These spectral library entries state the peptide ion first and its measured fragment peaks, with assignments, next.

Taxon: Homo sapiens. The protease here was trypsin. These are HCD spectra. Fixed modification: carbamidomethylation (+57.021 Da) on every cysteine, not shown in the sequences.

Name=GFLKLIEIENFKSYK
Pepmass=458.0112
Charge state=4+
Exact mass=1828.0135
ProductMz | I(rel) % | label
----- | ----- | -----
120.081 | 100 | imm. F
120.089 | 5 | 
129.103 | 100 | y1-H2O
129.112 | 5 | 
130.087 | 4 | y1-NH3
133.087 | 13 | 
136.076 | 4 | imm. Y
147.113 | 15 | y1
158.093 | 7 | 
167.056 | 5 | 
175.119 | 6 | 
177.102 | 99 | a2
197.129 | 14 | 
197.166 | 5 | 
199.181 | 25 | int. LI-CO
205.098 | 18 | b2
213.994 | 8 | 
215.115 | 3 | 
215.140 | 21 | int. IE-CO
225.044 | 7 | 
227.175 | 5 | int. LI
231.020 | 86 | 
232.004 | 34 | 
239.096 | 13 | 
242.187 | 21 | int. LK
243.135 | 17 | int. IE
295.105 | 4 | 
299.063 | 13 | 
322.729 | 6 | 
355.271 | 5 | int. LKL
356.219 | 6 | int. LIE
393.710 | 5 | y6++
396.226 | 3 | 
397.210 | 19 | y3
440.361 | 7 | 
440.956 | 6 | 
441.256 | 6 | 
444.994 | 4 | 
449.229 | 17 | y7-H2O++
453.979 | 7 | 
454.984 | 43 | 
465.967 | 7 | 
499.282 | 5 | 
504.616 | 5 | y12+++
504.958 | 5 | 
514.775 | 25 | y8++
525.308 | 5 | y4
541.351 | 8 | b5-H2O
542.319 | 4 | y13+++
542.655 | 5 | y13+++ M+1
559.364 | 21 | b5
570.292 | 33 | y9-H2O++
579.300 | 16 | y9++
635.843 | 13 | y10++
636.340 | 13 | y10++ M+1
663.693 | 5 | 
692.387 | 24 | y11++
786.412 | 24 | y6
787.425 | 15 | 
801.491 | 4 | b7
915.466 | 25 | y7
1028.553 | 6 | y8
1157.587 | 13 | y9
1805.639 | 5 | 
Estimated confidence: 99%

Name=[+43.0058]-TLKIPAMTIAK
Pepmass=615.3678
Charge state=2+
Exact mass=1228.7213
ProductMz | I(rel) % | label
----- | ----- | -----
86.097 | 40 | imm. L/I
101.072 | 1 | 
102.056 | 3 | 
104.053 | 4 | imm. M
110.072 | 1 | 
120.081 | 17 | 
129.103 | 100 | y1-H2O
130.087 | 7 | y1-NH3
136.076 | 3 | 
141.103 | 1 | 
145.061 | 4 | b1
147.113 | 13 | y1
159.092 | 1 | 
169.097 | 4 | 
185.165 | 3 | 
186.125 | 1 | 
187.144 | 7 | 
197.165 | 5 | 
200.140 | 3 | y2-H2O
201.124 | 1 | y2-NH3
212.103 | 1 | 
215.139 | 4 | 
218.150 | 10 | y2
233.165 | 12 | 
234.246 | 3 | 
240.134 | 8 | b2-H2O
242.186 | 14 | 
260.197 | 1 | 
261.160 | 11 | 
270.181 | 2 | 
300.139 | 5 | int. PAM
331.233 | 3 | y3
343.235 | 3 | 
355.269 | 1 | int. LKI
360.229 | 2 | 
365.219 | 3 | 
366.211 | 1 | y7++
383.176 | 9 | 
386.242 | 3 | b3
401.186 | 9 | int. PAMT
432.280 | 4 | y4
454.269 | 1 | 
456.317 | 8 | 
470.244 | 1 | 
471.288 | 7 | 
481.314 | 3 | b4-H2O
482.303 | 3 | b4-NH3
486.276 | 3 | 
496.259 | 7 | 
499.324 | 8 | b4
514.269 | 5 | int. PAMTI
563.319 | 1 | y5
585.305 | 3 | int. PAMTIA
631.322 | 4 | 
634.364 | 2 | y6
667.415 | 1 | b6
731.413 | 37 | y7
760.363 | 3 | 
798.462 | 1 | b7
844.498 | 9 | y8
873.459 | 5 | 
972.544 | 5 | 
Estimated confidence: 99%